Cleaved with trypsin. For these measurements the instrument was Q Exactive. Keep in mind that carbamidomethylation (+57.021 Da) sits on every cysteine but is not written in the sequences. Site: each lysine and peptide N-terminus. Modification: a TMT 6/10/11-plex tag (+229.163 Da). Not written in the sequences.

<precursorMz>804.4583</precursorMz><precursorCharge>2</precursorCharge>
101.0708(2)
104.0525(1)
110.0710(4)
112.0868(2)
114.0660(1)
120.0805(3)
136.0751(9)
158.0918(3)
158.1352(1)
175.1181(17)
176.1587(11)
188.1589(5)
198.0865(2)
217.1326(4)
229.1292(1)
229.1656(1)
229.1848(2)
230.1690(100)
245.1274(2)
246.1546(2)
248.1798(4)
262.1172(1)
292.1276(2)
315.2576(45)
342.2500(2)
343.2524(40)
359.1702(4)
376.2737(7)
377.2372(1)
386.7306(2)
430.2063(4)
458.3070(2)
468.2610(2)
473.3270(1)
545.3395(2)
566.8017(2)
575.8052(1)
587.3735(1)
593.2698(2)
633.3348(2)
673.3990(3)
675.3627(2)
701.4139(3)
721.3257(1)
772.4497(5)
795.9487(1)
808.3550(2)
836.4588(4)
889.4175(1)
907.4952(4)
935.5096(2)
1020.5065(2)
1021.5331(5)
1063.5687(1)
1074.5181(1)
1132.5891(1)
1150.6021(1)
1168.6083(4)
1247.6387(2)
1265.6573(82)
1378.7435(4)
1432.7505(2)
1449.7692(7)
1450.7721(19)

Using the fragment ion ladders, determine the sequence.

Precursor m/z = 804.4583, charge = 2+, neutral mass = 1606.902 Da.

y ions read from the C-terminal end; the starting point is water plus a proton (19.018):
y1 175.1181: +156.1003 = R
y2 246.1546: +71.0365 = A
y4 458.3070: +212.1524 = a gap that fits L/I + V (order open)
y5 545.3395: +87.0325 = S
y6 673.3990: +128.0595 = Q
y7 836.4588: +163.0598 = Y
y8 907.4952: +71.0364 = A
y9 1021.5331: +114.0379 = N
y10 1168.6083: +147.0752 = F
y11 1265.6573: +97.0490 = P
Step from the last y ion to MH+: 342.25 = L/I with the terminal +229.16

We read the b series from the N-terminus, starting from a proton (1.007):
b1 343.2524: +342.2451 = L/I with the terminal +229.16
b3 587.3735: +244.1211 = a gap that fits F + P, or L/I + M (order open)
b4 701.4139: +114.0404 = N
b5 772.4497: +71.0358 = A
b6 935.5096: +163.0599 = Y
b7 1063.5687: +128.0591 = Q
b8 1150.6021: +87.0334 = S

Together the steps give LPFNAYQS[212.1524 Da]AR, with each open stretch written as its mass. Read L as L or I.

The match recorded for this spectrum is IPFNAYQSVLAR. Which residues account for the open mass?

212.1524 Da is VL, whose residues add up to 212.152.
The whole peptide comes to 1606.903 Da, against 1606.902 measured.

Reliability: 99%
Explained peaks:
mz,ion
101.07,imm Q
112.09,imm R-17
120.08,imm F
136.08,imm Y
158.09,y1-17
175.12,y1
217.13,internal-PF-28
229.13,y2-17
230.17,whole tag
245.13,internal-PF
246.15,y2
262.12,internal-FN
292.13,internal-YQ
315.26,a1
343.25,b1
359.17,internal-PFN
430.21,internal-PFNA
458.31,y4
545.34,y5
575.81,y10-18^2+
587.37,b3
593.27,internal-PFNAY
633.33,y11^2+
673.40,y6
701.41,b4
721.33,internal-PFNAYQ
772.45,b5
795.95,prec-17^2+
836.46,y7
907.50,y8
935.51,b6
1021.53,y9
1063.57,b7
1132.59,b8-18
1150.60,b8
1168.61,y10
1247.64,y11-18
1265.66,y11